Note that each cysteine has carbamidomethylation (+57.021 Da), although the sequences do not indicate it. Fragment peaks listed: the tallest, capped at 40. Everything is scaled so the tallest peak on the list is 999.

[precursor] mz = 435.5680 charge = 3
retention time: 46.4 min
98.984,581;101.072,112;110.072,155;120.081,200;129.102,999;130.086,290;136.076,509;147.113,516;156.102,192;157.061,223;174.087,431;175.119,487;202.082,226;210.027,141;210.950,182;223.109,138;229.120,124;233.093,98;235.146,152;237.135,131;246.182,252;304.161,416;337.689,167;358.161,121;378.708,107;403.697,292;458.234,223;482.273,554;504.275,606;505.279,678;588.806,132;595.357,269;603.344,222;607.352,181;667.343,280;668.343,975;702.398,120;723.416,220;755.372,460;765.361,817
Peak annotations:
  147.11 y1 +K
  246.18 y2 +V
  504.28 y4 +EE
  603.34 y5 +V
  702.40 y6 +V
  588.81 y10++
  129.10 y1-H2O
  130.09 y1-NH3
  229.12 b4-NH3++
Candidate sequences:
1. KCGKEVVEEVK 99%
Precursor error: +1.2 ppm; Bonds covered: 6 of 10; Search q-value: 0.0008; Precursor neutral mass: 1303.682 Da; Residues whose order the peaks leave open: C2-E5

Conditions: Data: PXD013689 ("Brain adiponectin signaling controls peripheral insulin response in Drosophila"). Biological source: Drosophila melanogaster. Recorded for this sample: material: whole larvae lysate; extract: anti-Myc immunoprecipitation. Proteolysis was carried out with trypsin. Spectrometer: Q Exactive.